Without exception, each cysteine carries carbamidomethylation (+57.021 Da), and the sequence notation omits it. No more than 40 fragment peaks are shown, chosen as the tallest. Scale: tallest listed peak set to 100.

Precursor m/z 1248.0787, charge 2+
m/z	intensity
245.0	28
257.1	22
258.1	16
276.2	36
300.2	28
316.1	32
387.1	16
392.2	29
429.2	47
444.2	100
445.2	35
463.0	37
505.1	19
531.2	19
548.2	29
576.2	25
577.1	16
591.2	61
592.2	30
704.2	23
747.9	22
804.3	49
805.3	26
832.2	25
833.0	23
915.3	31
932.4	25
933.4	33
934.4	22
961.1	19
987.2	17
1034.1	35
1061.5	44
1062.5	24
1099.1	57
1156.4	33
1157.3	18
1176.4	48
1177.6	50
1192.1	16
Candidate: IADEFQQTAAEDDEQGRFPAEK - fairly confident, 90%
Modified residues: none
Molecular formula: C106H159N29O41
Precursor error: +7.2 ppm
Bond coverage: 14 of 21
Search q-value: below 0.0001
Taxon: Bacillus subtilis
Marked peaks:
276.2  y2
444.2  y4
591.2  y5
804.3  y7
932.4  y8
1061.5  y9
1176.4  y10
1034.1  y18++
1156.4  y20++
300.2  b3
429.2  b4
576.2  b5
704.2  b6
832.2  b7
933.4  b8
915.3  b8-H2O
548.2  a5
445.2  y4 13C
592.2  y5 13C
805.3  y7 13C
934.4  b8 13C
1062.5  y9 13C

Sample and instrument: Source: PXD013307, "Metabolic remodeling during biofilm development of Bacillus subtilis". Origin (species): Bacillus subtilis subsp. subtilis NCIB 3610 = ATCC 6051 = DSM 10. Sample conditions: strain: NCIB 3610; material: pellicle biofilm cells; time: 28 h. Enzyme used for proteolysis: trypsin. The fragments were produced by HCD. Expect fragment mass errors of up to 0.5 m/z.